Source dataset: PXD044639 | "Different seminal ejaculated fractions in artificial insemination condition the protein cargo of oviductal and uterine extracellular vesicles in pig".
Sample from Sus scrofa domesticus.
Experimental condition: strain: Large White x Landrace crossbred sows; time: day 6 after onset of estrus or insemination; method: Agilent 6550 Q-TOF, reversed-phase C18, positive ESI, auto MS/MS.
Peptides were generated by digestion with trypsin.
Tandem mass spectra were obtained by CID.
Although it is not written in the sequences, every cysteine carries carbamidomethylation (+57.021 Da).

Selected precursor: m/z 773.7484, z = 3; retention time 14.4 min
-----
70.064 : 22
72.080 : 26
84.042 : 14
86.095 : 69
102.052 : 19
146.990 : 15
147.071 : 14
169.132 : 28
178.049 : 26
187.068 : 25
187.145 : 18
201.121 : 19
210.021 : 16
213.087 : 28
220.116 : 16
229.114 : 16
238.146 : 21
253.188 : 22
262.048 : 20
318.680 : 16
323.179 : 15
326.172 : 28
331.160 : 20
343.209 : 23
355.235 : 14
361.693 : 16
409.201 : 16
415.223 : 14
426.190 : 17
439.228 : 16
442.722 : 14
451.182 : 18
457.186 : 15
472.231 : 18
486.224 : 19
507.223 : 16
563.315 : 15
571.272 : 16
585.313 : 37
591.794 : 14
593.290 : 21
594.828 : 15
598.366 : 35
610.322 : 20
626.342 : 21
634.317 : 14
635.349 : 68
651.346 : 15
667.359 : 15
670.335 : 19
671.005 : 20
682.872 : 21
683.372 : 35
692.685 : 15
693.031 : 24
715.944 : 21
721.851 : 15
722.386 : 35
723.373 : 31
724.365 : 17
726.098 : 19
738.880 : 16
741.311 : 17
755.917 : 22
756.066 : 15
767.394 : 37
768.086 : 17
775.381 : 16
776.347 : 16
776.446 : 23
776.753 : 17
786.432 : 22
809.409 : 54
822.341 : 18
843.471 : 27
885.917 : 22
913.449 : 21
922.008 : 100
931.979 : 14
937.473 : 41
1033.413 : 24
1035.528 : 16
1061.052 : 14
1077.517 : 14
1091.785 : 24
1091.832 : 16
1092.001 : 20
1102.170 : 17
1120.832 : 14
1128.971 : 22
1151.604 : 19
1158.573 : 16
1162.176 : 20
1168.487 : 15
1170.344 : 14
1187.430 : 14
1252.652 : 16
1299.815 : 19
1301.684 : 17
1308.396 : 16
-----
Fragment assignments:
439.228 y3
220.116 y3++
635.349 y5
722.386 y6
361.693 y6++
809.409 y7
937.473 y8
1151.604 y10
738.880 y13++
767.394 y14++
598.366 b6
343.209 b7++
786.432 b8
843.471 b9
755.917 b15++
1252.652 b13-NH3
626.342 b13-H2O++
682.872 b14-H2O++
683.372 b14-NH3++
768.086 p-NH3+++
326.172 PVE internal
331.160 SGVS internal
70.064 immonium P
72.080 immonium V
86.095 immonium L/I
Ranking:
#1 RVVSGVSTGPVETLQSSPVTYR | 90%
Explained intensity: 33%; Backbone bonds with an ion: 10 of 21; Neutral mass: 2318.223 Da; Order taken from the database: R1-V6, P10-E12, T13-L14, P18-V19, T20-R22